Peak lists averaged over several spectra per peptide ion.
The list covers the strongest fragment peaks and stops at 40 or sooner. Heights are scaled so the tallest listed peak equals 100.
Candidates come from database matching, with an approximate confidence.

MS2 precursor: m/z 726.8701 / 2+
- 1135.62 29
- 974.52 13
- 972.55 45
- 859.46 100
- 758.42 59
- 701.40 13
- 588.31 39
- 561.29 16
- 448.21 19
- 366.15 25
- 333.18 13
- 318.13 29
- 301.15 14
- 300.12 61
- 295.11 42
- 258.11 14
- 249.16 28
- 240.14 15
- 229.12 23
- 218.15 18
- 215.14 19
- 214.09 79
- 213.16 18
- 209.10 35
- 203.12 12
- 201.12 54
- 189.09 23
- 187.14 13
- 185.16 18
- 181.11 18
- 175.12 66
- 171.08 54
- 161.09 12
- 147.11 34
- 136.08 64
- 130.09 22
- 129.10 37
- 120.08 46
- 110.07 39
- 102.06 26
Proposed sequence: STEYLTGLGALGDR
Chance of being right: 0.99
Modified residues: none; Elemental formula: C62H101N17O23; Theoretical neutral mass: 1451.7256 Da; Share of listed intensity explained: 50%; Bond coverage: 8 of 13; From protein: Chemotaxis protein CheW (cheW, P0A964); Taxon: Escherichia coli
Peak identities:
859.46: y_9+
175.12: y_1+
136.08: immonium Y
300.12: b_3-H2O+
758.42: y_8+
171.08: b_2-H2O+
972.55: y_10+
588.31: y_6+
1135.62: y_11+
318.13: b_3+
102.06: immonium E
189.09: b_2+
215.14: internal-LT
187.14: internal-LT-CO
701.40: y_7+
161.09: a_2+

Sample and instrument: Source species: Escherichia coli. Fragmentation used: HCD.